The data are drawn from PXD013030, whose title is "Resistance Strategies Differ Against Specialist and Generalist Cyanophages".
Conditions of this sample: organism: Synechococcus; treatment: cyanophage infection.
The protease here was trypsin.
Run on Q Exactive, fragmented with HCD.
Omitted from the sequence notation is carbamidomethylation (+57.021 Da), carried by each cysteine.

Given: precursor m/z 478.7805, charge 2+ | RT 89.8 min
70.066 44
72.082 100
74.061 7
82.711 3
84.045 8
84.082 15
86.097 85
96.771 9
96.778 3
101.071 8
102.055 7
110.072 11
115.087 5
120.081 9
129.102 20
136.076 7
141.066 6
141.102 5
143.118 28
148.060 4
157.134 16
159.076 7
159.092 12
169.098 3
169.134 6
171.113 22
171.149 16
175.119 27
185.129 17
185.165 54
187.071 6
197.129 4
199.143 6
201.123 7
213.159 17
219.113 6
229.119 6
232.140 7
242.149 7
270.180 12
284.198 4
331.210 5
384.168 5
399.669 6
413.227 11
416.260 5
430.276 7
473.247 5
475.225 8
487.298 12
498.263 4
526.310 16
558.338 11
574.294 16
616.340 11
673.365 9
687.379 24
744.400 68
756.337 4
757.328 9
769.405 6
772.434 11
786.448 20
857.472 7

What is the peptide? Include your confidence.
VLGAEAAAVR (98%)

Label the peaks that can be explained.
72.082 is immonium V | 84.045 is immonium E-H2O | 86.097 is immonium L/I | 102.055 is immonium E | 143.118 is int LG-CO | 171.113 is int LG | 175.119 is y1 | 185.165 is a2 | 213.159 is b2 | 242.149 is int LGA | 270.180 is b3 | 416.260 is y4 | 487.298 is y5 | 616.340 is y6 | 687.379 is y7 | 744.400 is y8
Further peaks fit a co-eluting peptide: AIVVVGNER, charge 2, m/z 478.78; its peaks: 185.129 is b2 | 284.198 is b3 | 475.225 is y4 | 574.294 is y5 | 673.365 is y6 | 772.434 is y7